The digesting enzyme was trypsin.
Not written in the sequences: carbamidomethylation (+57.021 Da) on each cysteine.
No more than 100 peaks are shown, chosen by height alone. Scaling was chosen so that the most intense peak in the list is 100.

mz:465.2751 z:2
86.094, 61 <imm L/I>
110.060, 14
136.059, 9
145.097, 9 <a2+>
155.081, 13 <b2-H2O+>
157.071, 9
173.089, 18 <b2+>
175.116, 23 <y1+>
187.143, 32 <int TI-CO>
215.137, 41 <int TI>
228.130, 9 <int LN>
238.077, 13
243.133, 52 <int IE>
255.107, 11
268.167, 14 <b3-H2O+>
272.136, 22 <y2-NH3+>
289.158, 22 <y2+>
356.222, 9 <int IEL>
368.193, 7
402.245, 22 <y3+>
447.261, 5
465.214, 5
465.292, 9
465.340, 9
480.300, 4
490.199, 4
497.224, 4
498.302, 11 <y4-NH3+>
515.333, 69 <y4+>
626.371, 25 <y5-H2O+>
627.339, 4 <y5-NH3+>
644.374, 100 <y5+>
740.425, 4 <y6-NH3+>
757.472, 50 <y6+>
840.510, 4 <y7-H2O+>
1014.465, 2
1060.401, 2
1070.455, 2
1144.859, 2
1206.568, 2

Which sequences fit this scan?
ATIELLNR
ID confidence: 0.99

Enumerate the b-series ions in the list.
b2.

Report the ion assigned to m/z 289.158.
At m/z 289.158: y2+, corresponding to the last 2 residues (NR), charge 1+.

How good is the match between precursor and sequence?
Using the theoretical m/z of 465.2744, one obtains an error of +1.6 ppm.

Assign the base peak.
m/z 644.374 is y5+: the last 5 residues (ELLNR), charge 1+.